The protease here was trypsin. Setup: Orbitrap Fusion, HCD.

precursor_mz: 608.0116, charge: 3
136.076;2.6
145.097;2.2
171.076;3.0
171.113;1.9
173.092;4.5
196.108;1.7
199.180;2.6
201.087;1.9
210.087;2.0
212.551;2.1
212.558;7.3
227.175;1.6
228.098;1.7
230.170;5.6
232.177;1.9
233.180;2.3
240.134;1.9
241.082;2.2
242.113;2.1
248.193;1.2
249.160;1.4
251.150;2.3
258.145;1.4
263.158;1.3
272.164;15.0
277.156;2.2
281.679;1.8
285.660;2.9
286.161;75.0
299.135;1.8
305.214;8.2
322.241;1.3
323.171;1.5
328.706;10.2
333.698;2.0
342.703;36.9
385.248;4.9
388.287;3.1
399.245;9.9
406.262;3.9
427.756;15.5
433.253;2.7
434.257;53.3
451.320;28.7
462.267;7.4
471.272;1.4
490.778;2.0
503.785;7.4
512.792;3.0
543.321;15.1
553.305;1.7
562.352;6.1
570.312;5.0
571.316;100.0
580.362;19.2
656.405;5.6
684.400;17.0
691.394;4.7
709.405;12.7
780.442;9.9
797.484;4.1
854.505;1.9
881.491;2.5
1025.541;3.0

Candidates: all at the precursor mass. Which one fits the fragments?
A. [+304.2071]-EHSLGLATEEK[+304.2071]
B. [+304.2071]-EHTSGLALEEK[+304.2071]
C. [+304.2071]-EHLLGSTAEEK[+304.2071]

Answer: C ([+304.2071]-EHLLGSTAEEK[+304.2071]). b and y ion matches: 8 for A, 6 for B and 16 for C.

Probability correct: 99%
Explained peaks: 145.10 = internal-TA-28; 171.11 = internal-LG; 173.09 = internal-TA; 199.18 = internal-LL-28; 201.09 = internal-AE; 227.18 = internal-LL; 240.13 = internal-LGS-18; 251.15 = internal-HL; 258.15 = internal-LGS; 277.16 = b2-18^2+; 281.68 = y2-18^2+; 286.16 = b2^2+; 305.21 = cleaved tag; 333.70 = b3-18^2+; 342.70 = b3^2+; 399.25 = b4^2+; 406.26 = a1; 427.76 = b5^2+; 434.26 = b1; 451.32 = y1; 462.27 = b6-18^2+; 471.27 = b6^2+; 512.79 = b7-18^2+; 543.32 = a2; 553.31 = b2-18; 562.35 = y2-18; 571.32 = b2; 580.36 = y2; 656.41 = a3; 684.40 = b3; 691.39 = y3-18; 709.41 = y3; 780.44 = y4; 797.48 = b4; 854.51 = b5; 881.49 = y5; 1025.54 = y7